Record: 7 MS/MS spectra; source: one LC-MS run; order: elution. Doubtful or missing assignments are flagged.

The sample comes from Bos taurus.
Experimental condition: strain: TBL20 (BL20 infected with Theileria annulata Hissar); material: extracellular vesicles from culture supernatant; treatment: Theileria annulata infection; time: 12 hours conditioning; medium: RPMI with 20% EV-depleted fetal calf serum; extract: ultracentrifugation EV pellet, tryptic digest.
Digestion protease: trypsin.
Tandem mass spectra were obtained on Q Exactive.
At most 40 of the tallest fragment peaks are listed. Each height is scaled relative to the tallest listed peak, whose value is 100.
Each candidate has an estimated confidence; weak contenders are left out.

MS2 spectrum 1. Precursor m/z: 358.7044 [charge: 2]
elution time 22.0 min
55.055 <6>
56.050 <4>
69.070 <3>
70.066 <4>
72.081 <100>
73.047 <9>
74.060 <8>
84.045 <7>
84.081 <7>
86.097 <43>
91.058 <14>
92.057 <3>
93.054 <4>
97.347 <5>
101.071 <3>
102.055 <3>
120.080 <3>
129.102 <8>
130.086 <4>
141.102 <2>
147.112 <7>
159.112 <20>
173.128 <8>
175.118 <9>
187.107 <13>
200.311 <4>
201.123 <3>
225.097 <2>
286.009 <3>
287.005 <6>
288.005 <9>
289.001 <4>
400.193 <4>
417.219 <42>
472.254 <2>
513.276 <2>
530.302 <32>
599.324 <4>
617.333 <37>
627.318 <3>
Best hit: VSLGGQR
Confidence: confident
Alternative assignments: -
Marked peaks: 72.08 = imm V, 84.05 = imm Q-17, 86.10 = imm L/I, 101.07 = imm Q, 159.11 = a2, 173.13 = SL-28 internal, 175.12 = y1, 187.11 = b2, 201.12 = SL internal, 400.19 = y4-17, 417.22 = y4, 513.28 = y5-17, 530.30 = y5, 599.32 = y6-18, 617.33 = y6

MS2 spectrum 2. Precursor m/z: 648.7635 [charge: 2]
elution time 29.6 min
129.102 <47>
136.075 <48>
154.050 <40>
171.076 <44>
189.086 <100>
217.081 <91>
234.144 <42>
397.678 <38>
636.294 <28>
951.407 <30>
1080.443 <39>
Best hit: SEEGEETWDSK
Confidence: probable
Alternative assignments: -
Marked peaks: 129.10 = y1-18, 189.09 = a2, 217.08 = b2, 234.14 = y2, 636.29 = y5, 951.41 = y8, 1080.44 = y9

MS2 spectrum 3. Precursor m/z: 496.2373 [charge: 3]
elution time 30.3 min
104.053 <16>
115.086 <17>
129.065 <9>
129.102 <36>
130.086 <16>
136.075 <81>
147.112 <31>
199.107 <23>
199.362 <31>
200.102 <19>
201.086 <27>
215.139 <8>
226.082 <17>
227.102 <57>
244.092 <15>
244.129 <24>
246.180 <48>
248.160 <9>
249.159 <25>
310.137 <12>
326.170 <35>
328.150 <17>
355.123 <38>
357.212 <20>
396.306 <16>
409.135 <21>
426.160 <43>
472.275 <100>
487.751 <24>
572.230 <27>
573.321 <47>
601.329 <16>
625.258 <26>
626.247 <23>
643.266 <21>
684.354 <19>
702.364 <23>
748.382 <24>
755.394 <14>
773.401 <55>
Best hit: ENEAQAAAETPEVK
Confidence: confident
Alternative assignments: -
Marked peaks: 129.10 = y1-18, 130.09 = y1-17, 147.11 = y1, 199.11 = TP internal, 200.10 = AQ internal, 201.09 = EA internal, 226.08 = b2-18, 227.10 = PE internal, 244.09 = b2, 246.18 = y2, 310.14 = ETP-18 internal, 326.17 = PEV internal, 328.15 = ETP internal, 355.12 = b3-18, 357.21 = y3-18, 426.16 = b4-18, 472.28 = y4, 572.23 = b5, 573.32 = y5, 625.26 = b6-18, 643.27 = b6, 684.35 = y6-18, 702.36 = y6, 755.39 = y7-18, 773.40 = y7

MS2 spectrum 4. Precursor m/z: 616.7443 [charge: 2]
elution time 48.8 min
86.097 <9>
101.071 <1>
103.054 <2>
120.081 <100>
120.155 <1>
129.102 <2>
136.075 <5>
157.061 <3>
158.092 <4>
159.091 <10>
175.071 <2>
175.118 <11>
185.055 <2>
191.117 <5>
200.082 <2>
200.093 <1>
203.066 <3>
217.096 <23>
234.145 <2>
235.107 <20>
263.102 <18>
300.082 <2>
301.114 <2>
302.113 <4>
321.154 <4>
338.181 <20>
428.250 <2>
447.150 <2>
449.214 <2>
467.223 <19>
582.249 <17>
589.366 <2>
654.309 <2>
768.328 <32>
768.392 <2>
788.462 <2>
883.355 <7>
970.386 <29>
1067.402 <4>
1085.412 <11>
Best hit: FDSDWDEYR
Confidence: confident
Alternative assignments: -
Marked peaks: 120.08 = imm F, 136.08 = imm Y, 158.09 = y1-17, 159.09 = imm W, 175.07 = DS-28 internal, 175.12 = y1, 185.06 = DS-18 internal, 203.07 = DS internal, 235.11 = a2, 263.10 = b2, 302.11 = DW internal, 321.15 = y2-17, 338.18 = y2, 447.15 = b4-18, 449.21 = y3-18, 467.22 = y3, 582.25 = y4, 768.33 = y5, 883.36 = y6, 970.39 = y7, 1067.40 = y8-18, 1085.41 = y8

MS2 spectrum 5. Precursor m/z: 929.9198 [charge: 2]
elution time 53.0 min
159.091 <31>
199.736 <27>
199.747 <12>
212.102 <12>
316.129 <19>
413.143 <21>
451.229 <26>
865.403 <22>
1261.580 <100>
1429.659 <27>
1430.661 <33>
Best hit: WENPAPNNAGLEDFER
Confidence: probable
Alternative assignments: -
Marked peaks: 159.09 = imm W, 212.10 = NP internal, 316.13 = b2, 413.14 = b3-17, 451.23 = y3, 865.40 = y7, 1261.58 = y11, 1429.66 = y13, 1430.66 = y13 13C

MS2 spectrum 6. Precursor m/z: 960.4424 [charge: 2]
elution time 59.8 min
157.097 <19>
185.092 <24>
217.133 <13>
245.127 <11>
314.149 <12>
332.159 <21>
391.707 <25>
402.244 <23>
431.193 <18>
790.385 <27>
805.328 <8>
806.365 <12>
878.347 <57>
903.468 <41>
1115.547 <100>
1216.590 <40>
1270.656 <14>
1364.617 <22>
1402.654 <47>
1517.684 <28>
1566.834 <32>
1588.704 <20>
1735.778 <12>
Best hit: SPFADGETPDIC[+57.0215]LDNIR
Confidence: confident
Alternative assignments: -
Marked peaks: 157.10 = a2, 185.09 = b2, 217.13 = PF-28 internal, 245.13 = PF internal, 314.15 = b3-18, 332.16 = b3, 402.24 = y3, 431.19 = PFAD internal, 790.39 = y6, 805.33 = b8, 903.47 = y7, 1115.55 = y9, 1216.59 = y10, 1402.65 = y12, 1517.68 = y13, 1588.70 = y14, 1735.78 = y15

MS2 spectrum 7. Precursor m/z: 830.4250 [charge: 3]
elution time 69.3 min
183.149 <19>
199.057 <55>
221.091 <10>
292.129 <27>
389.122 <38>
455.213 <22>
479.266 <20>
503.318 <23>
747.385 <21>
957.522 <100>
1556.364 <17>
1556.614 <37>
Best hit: GYAAAEPTANGVSMLVPIEDVGSLK
Confidence: possible
Alternative assignments: -
Marked peaks: 221.09 = b2, 292.13 = b3, 455.21 = PIED internal, 479.27 = y9^2, 503.32 = y5, 747.39 = y7, 957.52 = y9